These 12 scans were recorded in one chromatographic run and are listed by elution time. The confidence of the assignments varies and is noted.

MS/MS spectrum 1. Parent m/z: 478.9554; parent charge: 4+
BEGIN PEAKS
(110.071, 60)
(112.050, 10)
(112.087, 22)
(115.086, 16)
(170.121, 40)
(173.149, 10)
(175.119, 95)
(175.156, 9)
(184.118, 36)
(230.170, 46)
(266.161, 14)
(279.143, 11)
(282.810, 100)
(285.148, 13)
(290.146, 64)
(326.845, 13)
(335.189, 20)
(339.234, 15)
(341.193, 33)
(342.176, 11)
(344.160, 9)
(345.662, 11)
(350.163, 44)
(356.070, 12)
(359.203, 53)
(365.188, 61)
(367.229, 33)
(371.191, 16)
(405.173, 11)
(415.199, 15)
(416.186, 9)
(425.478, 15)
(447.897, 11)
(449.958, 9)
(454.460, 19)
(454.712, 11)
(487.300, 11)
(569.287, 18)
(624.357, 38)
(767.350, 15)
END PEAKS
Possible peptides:
- [TMT6plex]-HSDTDS[Phospho]DRREDDR	0.55
- [TMT6plex]-HSDT[Phospho]DSDRREDDR	0.40
The site of the modification is ambiguous.
From protein: Translocation protein SEC62 (SEC62, Q99442)
Identified fragments under the best match: 110.071 Imm-H, 112.087 Imm-R-NH3, 175.119 y1+, 184.118 b1++, 230.170 cleaved tag, 282.810 y6+++, 285.148 b3++, 290.146 y2+, 339.234 a1+, 345.662 y5++, 367.229 b1+, 405.173 y3+, 415.199 y6-NH3++, 454.460 p-H3PO4++++, 454.712 p-H3PO4++++ isotope, 569.287 b3+, 767.350 b5-H2O+

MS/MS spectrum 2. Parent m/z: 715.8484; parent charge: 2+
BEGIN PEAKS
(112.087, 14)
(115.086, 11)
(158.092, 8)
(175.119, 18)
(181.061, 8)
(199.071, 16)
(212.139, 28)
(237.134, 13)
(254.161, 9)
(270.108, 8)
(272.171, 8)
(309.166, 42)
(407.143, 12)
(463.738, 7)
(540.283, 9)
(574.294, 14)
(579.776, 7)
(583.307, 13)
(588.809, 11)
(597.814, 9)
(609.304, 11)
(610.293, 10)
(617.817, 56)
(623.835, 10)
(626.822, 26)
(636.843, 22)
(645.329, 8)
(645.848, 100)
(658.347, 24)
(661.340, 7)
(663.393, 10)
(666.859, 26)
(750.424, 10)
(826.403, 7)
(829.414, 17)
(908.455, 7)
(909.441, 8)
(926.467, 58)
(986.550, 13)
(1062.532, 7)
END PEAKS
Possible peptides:
- [Acetyl]-SSAPRS[Phospho]PTPRPR	0.45
- [Acetyl]-SSAPRSPT[Phospho]PRPR	0.20
- [Acetyl]-SS[Phospho]APRSPTPRPR	0.15
- [Acetyl]-S[Phospho]SAPRSPTPRPR	0.10
The site of the modification is ambiguous.
From protein: Beta-parvin (PARVB, Q9HBI1)
Identified fragments under the best match: 112.087 Imm-R-NH3, 158.092 y1-NH3+, 175.119 y1+, 199.071 b2-H2O+, 254.161 y2-H2O+, 270.108 b3-H2O+, 272.171 y2+, 610.293 b6-H3PO4+, 666.859 p-H3PO4++

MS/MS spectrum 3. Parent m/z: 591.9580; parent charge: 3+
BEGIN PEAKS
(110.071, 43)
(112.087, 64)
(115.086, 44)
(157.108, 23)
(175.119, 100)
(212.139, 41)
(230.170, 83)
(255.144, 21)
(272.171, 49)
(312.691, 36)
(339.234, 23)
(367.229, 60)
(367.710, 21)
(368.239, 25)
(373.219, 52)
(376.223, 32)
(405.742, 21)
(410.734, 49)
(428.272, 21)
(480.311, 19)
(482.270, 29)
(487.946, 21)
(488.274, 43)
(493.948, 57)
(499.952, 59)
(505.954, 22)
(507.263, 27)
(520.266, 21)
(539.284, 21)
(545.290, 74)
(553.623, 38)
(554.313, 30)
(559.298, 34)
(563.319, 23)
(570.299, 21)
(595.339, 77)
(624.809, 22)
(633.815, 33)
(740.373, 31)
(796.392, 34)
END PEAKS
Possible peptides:
- [TMT6plex]-HLDRS[Phospho]PESDRPR	0.85
- [TMT6plex]-HLDRSPES[Phospho]DRPR	0.15
The site of the modification is ambiguous.
Modifications: a TMT 6/10/11-plex tag on the N-terminus and phosphorylation on S5
Calculated mass: 1772.8522 Da
From protein: RNA-binding protein 15 (RBM15, Q96T37)
Identified fragments under the best match: 110.071 Imm-H, 112.087 Imm-R-NH3, 157.108 y1-H2O+, 175.119 y1+, 230.170 cleaved tag, 255.144 y2-NH3+, 272.171 y2+, 339.234 a1+, 367.229 b1+, 367.710 b4-NH3++, 376.223 b4++, 410.734 b5-H3PO4++, 428.272 y3+, 480.311 b2+, 559.298 p-H3PO4+++, 595.339 b3+, 624.809 b9-H3PO4++

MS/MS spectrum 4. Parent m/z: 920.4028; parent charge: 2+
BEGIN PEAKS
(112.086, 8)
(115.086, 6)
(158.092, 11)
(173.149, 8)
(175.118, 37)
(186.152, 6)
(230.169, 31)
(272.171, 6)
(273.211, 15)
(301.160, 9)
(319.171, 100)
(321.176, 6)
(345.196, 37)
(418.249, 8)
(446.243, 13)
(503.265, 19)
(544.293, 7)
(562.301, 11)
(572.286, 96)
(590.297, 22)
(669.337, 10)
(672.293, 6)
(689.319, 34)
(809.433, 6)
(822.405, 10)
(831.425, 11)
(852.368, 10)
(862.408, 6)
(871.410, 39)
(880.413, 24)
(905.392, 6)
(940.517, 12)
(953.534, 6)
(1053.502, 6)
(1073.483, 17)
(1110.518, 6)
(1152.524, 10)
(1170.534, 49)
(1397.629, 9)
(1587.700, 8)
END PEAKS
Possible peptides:
- [TMT6plex]-DTGS[Phospho]PPASEGPTDGSR	0.99
Modifications: a TMT 6/10/11-plex tag on the N-terminus and phosphorylation on S4
Calculated mass: 1838.7887 Da
From protein: KICSTOR complex protein ITFG2 (ITFG2, Q969R8)
Identified fragments: 112.086 Imm-R-NH3, 158.092 y1-NH3+, 175.118 y1+, 230.169 cleaved tag, 301.160 y3-H2O+, 319.171 y3+, 345.196 b1+, 418.249 a2+, 446.243 b2+, 503.265 b3+, 572.286 b4-H3PO4+, 669.337 b5-H3PO4+, 672.293 y7-NH3+, 689.319 y7+, 871.410 p-H3PO4++, 905.392 y9+, 1053.502 b9-H3PO4+, 1073.483 y11+, 1110.518 b10-H3PO4+, 1152.524 y12-H2O+, 1170.534 y12+, 1397.629 y15-H3PO4+

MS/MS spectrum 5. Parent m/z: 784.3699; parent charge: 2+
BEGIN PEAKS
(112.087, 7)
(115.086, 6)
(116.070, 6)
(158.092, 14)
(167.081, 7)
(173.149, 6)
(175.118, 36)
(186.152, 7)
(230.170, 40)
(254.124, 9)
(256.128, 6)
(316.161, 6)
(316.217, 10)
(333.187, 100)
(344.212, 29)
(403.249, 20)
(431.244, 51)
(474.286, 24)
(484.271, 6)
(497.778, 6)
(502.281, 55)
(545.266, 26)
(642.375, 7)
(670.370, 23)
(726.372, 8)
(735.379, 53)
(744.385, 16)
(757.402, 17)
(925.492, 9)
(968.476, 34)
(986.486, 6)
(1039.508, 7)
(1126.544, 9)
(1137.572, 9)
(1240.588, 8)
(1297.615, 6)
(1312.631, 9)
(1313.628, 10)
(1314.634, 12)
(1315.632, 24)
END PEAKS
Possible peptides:
- [TMT6plex]-NSAPASVS[Phospho]PDGTR	0.99
Modifications: a TMT 6/10/11-plex tag on the N-terminus and phosphorylation on S8
Calculated mass: 1566.7242 Da
From protein: Dedicator of cytokinesis protein 4 (DOCK4, Q8N1I0)
Identified fragments: 112.087 Imm-R-NH3, 158.092 y1-NH3+, 175.118 y1+, 230.170 cleaved tag, 256.128 internal SAP, 316.161 y3-NH3+, 316.217 a1+, 333.187 y3+, 344.212 b1+, 403.249 a2+, 431.244 b2+, 474.286 a3+, 484.271 b3-H2O+, 502.281 b3+, 545.266 y5+, 642.375 a5+, 670.370 b5+, 735.379 p-H3PO4++, 757.402 b6+, 925.492 b8-H3PO4+, 968.476 y10-H3PO4+, 1039.508 y11-H3PO4+, 1126.544 y12-H3PO4+, 1137.572 b10-H3PO4+

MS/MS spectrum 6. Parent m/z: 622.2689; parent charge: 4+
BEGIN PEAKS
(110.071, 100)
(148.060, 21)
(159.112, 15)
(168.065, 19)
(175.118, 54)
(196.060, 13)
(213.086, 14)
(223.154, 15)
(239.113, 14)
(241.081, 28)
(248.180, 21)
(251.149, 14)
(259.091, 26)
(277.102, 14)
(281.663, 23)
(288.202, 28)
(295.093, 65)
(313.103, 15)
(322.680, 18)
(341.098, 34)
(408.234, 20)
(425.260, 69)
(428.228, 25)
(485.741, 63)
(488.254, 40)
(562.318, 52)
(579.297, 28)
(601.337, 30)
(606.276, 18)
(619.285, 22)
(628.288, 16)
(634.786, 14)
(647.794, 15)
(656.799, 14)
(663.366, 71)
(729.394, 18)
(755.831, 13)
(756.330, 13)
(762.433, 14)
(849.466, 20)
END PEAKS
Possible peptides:
- [TMT6plex]-REEQT[Phospho]DTS[Phospho]DGESVTHHIR	0.65
- [TMT6plex]-REEQT[Phospho]DT[Phospho]SDGESVTHHIR	0.25
- [TMT6plex]-REEQT[Phospho]DTSDGES[Phospho]VTHHIR	0.05
The site of the modification is ambiguous.
From protein: Guanine nucleotide-binding protein-like 1 (GNL1, P36915)
Identified fragments under the best match: 110.071 Imm-H, 175.118 y1+, 223.154 internal HI-CO, 239.113 internal TH, 241.081 internal EE-H2O, 251.149 internal HI, 259.091 internal EE, 281.663 y4++, 288.202 y2+, 322.680 b3++, 408.234 y3-NH3+, 425.260 y3+, 428.228 b5-H3PO4++, 485.741 b6-H3PO4++, 562.318 y4+, 663.366 y5+, 762.433 y6+, 849.466 y7+

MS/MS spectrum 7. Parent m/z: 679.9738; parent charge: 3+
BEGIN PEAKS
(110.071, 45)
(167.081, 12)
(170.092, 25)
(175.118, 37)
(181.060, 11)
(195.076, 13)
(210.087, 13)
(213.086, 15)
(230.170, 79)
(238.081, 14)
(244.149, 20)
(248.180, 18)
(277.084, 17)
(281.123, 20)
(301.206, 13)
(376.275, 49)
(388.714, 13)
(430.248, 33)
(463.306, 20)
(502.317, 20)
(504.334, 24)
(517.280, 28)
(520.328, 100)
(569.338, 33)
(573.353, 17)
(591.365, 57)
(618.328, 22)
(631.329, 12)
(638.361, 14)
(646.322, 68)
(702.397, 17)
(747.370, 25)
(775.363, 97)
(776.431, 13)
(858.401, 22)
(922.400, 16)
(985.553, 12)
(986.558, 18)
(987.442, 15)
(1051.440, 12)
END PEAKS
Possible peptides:
- [TMT6plex]-AESEEM[Oxidation]ETS[Phospho]QAGSK[TMT6plex]	0.55
- [TMT6plex]-AESEEM[Oxidation]ET[Phospho]SQAGSK[TMT6plex]	0.40
The site of the modification is ambiguous.
From protein: Heat shock 70 kDa protein 4 (HSPA4, P34932)
Identified fragments under the best match: 230.170 cleaved tag, 277.084 internal EM[Oxidation], 301.206 b1+, 376.275 y1+, 430.248 b2+, 463.306 y2+, 502.317 y3-H2O+, 517.280 b3+, 520.328 y3+, 573.353 y4-H2O+, 591.365 y4+, 618.328 a4+, 646.322 b4+, 702.397 y5-NH3+, 747.370 a5+, 775.363 b5+, 858.401 b6-CH4SO+, 922.400 b6+, 987.442 b7-CH4SO+, 1051.440 b7+

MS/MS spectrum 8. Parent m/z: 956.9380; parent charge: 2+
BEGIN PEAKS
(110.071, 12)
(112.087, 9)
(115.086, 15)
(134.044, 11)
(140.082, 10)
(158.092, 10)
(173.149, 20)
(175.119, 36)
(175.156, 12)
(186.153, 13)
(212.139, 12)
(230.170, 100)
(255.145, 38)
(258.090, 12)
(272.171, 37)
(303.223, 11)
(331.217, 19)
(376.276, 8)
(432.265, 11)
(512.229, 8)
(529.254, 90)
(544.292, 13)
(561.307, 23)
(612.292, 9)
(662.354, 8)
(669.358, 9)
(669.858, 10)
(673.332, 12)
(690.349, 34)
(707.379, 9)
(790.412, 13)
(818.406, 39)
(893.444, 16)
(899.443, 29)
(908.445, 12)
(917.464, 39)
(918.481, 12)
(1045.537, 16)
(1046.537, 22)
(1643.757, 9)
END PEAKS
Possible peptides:
- [TMT6plex]-TTEEQVQAST[Phospho]PC[Carbamidomethyl]PR	0.90
- [TMT6plex]-TTEEQVQAS[Phospho]TPC[Carbamidomethyl]PR	0.05
The site of the modification is ambiguous.
Modifications: a TMT 6/10/11-plex tag on the N-terminus, phosphorylation on T10 and carbamidomethylation on C12
Calculated mass: 1911.8600 Da
From protein: Ribosome biogenesis protein BOP1 (BOP1, Q14137)
Identified fragments under the best match: 112.087 Imm-R-NH3, 158.092 y1-NH3+, 175.119 y1+, 230.170 cleaved tag, 255.145 y2-NH3+, 258.090 internal PC[Carbamidomethyl], 272.171 y2+, 303.223 a1+, 331.217 b1+, 432.265 b2+, 512.229 y4-NH3+, 529.254 y4+, 561.307 b3+, 612.292 y5-H3PO4+, 662.354 a4+, 690.349 b4+, 790.412 a5+, 818.406 b5+, 1045.537 b7+

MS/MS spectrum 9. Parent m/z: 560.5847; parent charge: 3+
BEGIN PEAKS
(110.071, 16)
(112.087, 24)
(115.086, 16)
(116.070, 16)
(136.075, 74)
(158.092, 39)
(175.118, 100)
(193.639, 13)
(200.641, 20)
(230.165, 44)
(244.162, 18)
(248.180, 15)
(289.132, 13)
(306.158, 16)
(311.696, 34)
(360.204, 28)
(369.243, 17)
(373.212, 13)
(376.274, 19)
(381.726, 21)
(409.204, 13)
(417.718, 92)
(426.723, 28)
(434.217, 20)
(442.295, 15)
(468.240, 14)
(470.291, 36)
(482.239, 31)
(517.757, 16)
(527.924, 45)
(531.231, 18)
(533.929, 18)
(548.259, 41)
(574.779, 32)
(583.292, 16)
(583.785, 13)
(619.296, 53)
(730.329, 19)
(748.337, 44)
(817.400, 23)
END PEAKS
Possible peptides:
- [TMT6plex]-RTYS[Phospho]DEANQMR	0.98
Modifications: a TMT 6/10/11-plex tag on the N-terminus and phosphorylation on S4
Calculated mass: 1678.7337 Da
From protein: Rab11 family-interacting protein 5 (RAB11FIP5, Q9BXF6)
Identified fragments: 112.087 Imm-R-NH3, 136.075 Imm-Y, 158.092 y1-NH3+, 175.118 y1+, 193.639 b1++, 244.162 b2++, 289.132 y2-NH3+, 306.158 y2+, 360.204 b4-H3PO4++, 417.718 b5-H3PO4++, 434.217 y3+, 470.291 b2-NH3+, 482.239 b6-H3PO4++, 517.757 b7-H3PO4++, 527.924 p-H3PO4+++, 531.231 b6++, 548.259 y4+, 574.779 b8-H3PO4++, 619.296 y5+, 730.329 y6-H2O+, 748.337 y6+

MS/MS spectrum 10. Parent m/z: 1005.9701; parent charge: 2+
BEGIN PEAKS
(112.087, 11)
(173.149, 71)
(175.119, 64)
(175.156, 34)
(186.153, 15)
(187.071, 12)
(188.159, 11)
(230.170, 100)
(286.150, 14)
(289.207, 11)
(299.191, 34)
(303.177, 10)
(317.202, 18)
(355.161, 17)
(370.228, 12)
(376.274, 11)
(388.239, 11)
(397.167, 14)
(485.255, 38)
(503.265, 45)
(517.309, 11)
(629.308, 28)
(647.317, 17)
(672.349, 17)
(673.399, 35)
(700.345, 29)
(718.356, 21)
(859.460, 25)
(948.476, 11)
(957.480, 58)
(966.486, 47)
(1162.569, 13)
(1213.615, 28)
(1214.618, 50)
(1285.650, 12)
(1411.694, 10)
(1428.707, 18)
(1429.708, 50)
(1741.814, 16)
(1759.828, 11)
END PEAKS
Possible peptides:
- [TMT6plex]-S[Phospho]ADGSAPAGEGEGVTLQR	0.90
- [TMT6plex]-SADGS[Phospho]APAGEGEGVTLQR	0.10
The site of the modification is ambiguous.
Modifications: a TMT 6/10/11-plex tag on the N-terminus and phosphorylation on S1
Calculated mass: 2009.9258 Da
From protein: Large neutral amino acids transporter small subunit 1 (SLC7A5, Q01650)
Identified fragments under the best match: 112.087 Imm-R-NH3, 175.119 y1+, 230.170 cleaved tag, 286.150 y2-NH3+, 303.177 y2+, 355.161 internal PAGE, 370.228 b2-H3PO4+, 397.167 b1+, 485.255 b3-H3PO4+, 517.309 y4+, 629.308 b5-H3PO4+, 673.399 y6+, 700.345 b6-H3PO4+, 859.460 y8+, 1213.615 y12+, 1428.707 y15+

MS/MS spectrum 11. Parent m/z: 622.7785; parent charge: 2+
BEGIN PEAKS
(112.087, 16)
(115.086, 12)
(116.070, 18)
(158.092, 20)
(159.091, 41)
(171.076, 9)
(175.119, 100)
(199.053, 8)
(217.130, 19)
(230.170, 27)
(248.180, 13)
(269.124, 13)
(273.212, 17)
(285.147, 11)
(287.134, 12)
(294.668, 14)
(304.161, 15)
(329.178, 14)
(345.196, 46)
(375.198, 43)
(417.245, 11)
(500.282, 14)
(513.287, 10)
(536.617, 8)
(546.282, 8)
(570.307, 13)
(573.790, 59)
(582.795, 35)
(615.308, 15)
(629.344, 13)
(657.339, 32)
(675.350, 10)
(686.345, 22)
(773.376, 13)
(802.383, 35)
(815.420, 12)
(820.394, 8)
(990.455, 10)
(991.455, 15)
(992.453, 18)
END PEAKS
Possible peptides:
- [TMT6plex]-DVS[Phospho]GSWER	0.85
- [TMT6plex]-DVSGS[Phospho]WER	0.10
The site of the modification is ambiguous.
Modifications: a TMT 6/10/11-plex tag on the N-terminus and phosphorylation on S3
Calculated mass: 1243.5437 Da
From protein: Reticulophagy regulator 3 (RETREG3, Q86VR2)
Identified fragments under the best match: 112.087 Imm-R-NH3, 158.092 y1-NH3+, 159.091 Imm-W, 175.119 y1+, 230.170 cleaved tag, 287.134 y2-NH3+, 304.161 y2+, 345.196 b1+, 513.287 b3-H3PO4+, 570.307 b4-H3PO4+, 573.790 p-H3PO4++, 657.339 b5-H3PO4+, 802.383 y7-H3PO4+

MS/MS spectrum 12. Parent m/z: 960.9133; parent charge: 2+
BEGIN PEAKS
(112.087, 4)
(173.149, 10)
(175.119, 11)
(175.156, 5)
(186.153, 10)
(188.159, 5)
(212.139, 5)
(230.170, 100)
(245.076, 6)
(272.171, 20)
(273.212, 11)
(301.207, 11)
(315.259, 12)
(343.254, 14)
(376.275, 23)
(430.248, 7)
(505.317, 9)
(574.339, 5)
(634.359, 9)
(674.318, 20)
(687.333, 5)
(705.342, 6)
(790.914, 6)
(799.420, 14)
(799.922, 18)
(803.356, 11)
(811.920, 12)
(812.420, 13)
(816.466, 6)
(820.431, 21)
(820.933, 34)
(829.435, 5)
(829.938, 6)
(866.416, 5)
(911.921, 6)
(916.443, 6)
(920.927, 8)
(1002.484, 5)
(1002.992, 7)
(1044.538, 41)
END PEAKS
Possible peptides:
- [TMT6plex]-IC[Carbamidomethyl]S[Phospho]DEEEDEEK[TMT6plex]	0.90
Modifications: a TMT 6/10/11-plex tag on the N-terminus, carbamidomethylation on C2, phosphorylation on S3 and a TMT 6/10/11-plex tag on K11
Calculated mass: 1919.8113 Da
From protein: Ubinuclein-1 (UBN1, Q9NPG3)
Identified fragments: 230.170 cleaved tag, 315.259 a1+, 343.254 b1+, 376.275 y1+, 505.317 y2+, 634.359 y3+, 687.333 b4-H3PO4+, 911.921 p-H3PO4++

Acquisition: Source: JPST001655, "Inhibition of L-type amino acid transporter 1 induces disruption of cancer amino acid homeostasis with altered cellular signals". organism=Homo sapiens. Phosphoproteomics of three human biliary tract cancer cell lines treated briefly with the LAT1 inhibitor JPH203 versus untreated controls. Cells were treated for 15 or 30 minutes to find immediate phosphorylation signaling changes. Recorded for this sample: material: biliary tract cancer cells; strain: KKU-100; time: 15 min; extract: Fe(III)-IMAC phosphopeptide enrichment. Cleavage enzyme: trypsin. Spectra were acquired on Q Exactive.